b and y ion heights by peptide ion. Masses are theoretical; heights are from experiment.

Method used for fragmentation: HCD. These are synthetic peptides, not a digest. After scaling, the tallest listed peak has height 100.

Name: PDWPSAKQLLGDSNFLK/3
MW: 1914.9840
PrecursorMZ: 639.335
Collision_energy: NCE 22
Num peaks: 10
213.09 20 b2
399.17 40 b3
512.27 10 b9(2+)
568.81 20 b10(2+)
654.29 10 b6
759.42 100 y14(2+)
780.39 40 y7
852.46 40 y15(2+)
893.47 20 y8
909.97 10 y16(2+)

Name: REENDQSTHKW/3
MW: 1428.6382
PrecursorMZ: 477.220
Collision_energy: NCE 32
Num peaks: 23
205.10 11 y1
235.63 5 y3(2+)
265.12 2 b4(2+)
286.15 32 b2
322.64 12 b5(2+)
329.67 5 y5(2+)
333.19 33 y2
415.19 54 b3
430.18 2 b7(2+)
451.21 3 y7(2+)
470.25 23 y3
529.24 69 b4
549.23 3 b9(2+)
571.30 16 y4
613.28 13 b10(2+)
644.26 100 b5
658.33 32 y5
772.32 12 b6
786.39 3 y6
859.35 4 b7
901.42 2 y7
960.40 7 b8
1097.46 1 b9

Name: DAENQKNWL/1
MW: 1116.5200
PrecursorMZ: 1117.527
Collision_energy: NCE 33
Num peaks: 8
187.07 35 b2
316.11 45 b3
430.16 65 b4
558.22 67 b5
560.32 59 y4
686.31 18 b6
800.35 100 b7
986.43 36 b8

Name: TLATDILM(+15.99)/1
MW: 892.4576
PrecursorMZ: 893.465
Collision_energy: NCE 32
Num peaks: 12
166.05 49 y1
215.14 75 b2
279.14 100 y2
286.18 41 b3
387.22 11 b4
392.22 12 y3
502.25 90 b5
507.25 3 y4
608.30 7 y5
615.33 35 b6
679.33 5 y6
728.42 5 b7

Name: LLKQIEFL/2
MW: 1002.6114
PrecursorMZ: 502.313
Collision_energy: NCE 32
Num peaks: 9
132.10 100 y1
227.18 17 b2
279.17 65 y2
363.23 11 b6(2+)
483.33 24 b4
596.41 15 b5
725.46 39 b6
777.45 41 y6
890.53 13 y7

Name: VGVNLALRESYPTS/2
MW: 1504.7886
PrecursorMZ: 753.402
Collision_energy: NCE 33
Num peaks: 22
106.05 1 y1
157.10 11 b2
207.10 17 y2
256.17 8 b3
304.15 100 y3
370.21 10 b4
412.26 1 b8(2+)
467.21 7 y4
476.78 2 b9(2+)
483.29 5 b5
520.30 3 b10(2+)
554.33 2 b6
667.41 1 b7
823.51 4 b8
839.39 10 y7
952.47 15 y8
1023.51 36 y9
1039.59 17 b10
1136.59 12 y10
1202.65 55 b11
1250.64 16 y11
1406.73 3 y13

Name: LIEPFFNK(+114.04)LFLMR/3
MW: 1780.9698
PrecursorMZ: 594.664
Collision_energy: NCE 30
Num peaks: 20
175.12 13 y1
227.18 46 b2
306.16 17 y2
356.22 9 b3
419.24 28 y3
461.27 4 y6(2+)
518.29 5 y7(2+)
566.31 54 y4
591.83 8 y8(2+)
600.34 2 b5
665.36 8 y9(2+)
679.40 29 y5
713.89 100 y10(2+)
747.41 13 b6
778.41 11 y11(2+)
834.95 2 y12(2+)
861.45 7 b7
1035.58 19 y7
1182.65 14 y8
1329.71 5 y9